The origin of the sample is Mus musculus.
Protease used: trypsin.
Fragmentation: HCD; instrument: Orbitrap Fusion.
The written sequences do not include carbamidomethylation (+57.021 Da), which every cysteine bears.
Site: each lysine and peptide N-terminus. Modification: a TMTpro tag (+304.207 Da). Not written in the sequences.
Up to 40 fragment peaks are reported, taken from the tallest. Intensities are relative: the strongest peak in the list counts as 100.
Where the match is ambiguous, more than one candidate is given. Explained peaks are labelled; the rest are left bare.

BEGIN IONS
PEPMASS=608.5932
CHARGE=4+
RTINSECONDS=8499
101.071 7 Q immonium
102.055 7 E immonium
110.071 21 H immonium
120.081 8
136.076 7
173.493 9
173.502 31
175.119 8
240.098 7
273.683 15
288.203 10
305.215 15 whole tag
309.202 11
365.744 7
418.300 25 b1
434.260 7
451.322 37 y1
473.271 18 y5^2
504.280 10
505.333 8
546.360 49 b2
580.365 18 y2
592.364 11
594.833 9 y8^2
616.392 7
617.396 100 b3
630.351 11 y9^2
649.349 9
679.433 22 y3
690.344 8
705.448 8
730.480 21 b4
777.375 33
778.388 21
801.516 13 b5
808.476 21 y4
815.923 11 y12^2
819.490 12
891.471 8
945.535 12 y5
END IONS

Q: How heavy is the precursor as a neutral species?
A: 2430.344 Da, calculated as (m/z − 1.00728) × 4.

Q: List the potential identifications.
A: {"LQALANEQAATAHEVEK": 0.99}

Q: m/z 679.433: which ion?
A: The signal at m/z 679.433 is annotated y3: the last 3 residues (VEK), charge 1+.

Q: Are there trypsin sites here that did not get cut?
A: No, none.